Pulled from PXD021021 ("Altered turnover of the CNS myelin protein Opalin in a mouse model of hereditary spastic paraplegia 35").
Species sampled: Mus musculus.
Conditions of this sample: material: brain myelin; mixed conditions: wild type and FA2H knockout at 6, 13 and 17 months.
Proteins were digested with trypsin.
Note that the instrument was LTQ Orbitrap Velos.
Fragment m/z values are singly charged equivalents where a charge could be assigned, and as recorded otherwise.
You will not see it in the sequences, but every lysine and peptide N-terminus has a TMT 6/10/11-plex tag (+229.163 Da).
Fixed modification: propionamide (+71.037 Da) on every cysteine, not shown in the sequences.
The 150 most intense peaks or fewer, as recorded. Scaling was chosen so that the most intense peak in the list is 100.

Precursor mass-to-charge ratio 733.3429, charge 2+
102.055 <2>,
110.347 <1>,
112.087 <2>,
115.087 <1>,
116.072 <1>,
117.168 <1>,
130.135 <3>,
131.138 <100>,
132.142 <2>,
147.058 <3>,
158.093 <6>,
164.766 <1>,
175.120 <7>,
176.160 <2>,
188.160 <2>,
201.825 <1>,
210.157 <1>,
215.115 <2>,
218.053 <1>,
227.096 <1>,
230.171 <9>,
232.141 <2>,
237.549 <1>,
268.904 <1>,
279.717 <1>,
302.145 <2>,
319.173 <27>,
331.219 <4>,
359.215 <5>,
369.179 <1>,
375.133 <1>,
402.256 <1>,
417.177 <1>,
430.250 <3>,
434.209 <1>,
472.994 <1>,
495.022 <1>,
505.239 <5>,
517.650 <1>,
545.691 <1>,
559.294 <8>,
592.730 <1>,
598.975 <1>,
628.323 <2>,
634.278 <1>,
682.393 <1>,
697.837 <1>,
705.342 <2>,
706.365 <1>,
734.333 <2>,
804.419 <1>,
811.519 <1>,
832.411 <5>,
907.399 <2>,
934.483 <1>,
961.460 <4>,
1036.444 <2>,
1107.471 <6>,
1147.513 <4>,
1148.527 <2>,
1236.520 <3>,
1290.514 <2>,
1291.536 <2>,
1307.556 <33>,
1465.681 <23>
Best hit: EAECVEADSGR
Conf.: 0.99
Formula: C55[13C]4H97N16[15N]O24S; Calculated mass: 1464.6718 Da; Error: -0.4 ppm; Matched intensity: 77%; Precursor neutral mass: 1464.671 Da; Stretches of unproven order: C4-V5
Matched peaks: 175.120 y1 +R; 232.141 y2 +G; 319.173 y3 +S; 434.209 y4 +D; 505.239 y5 +A; 634.278 y6 +E; 907.399 y8 +CV; 1036.444 y9 +E; 1107.471 y10 +A; 359.215 b1 +E; 430.250 b2 +A; 559.294 b3 +E; 832.411 b5 +CV; 961.460 b6 +E; 1147.513 b8 +AD; 158.093 y1-NH3; 215.115 y2-NH3; 302.145 y3-NH3; 417.177 y4-NH3; 331.219 a1; 402.256 a2; 804.419 a5; 1465.681 prec; 375.133 int. AEC; 102.055 immonium E; 112.087 immonium R-NH3; 230.171 whole tag; 130.135 tag reporter; 131.138 tag reporter; 132.142 tag reporter M+1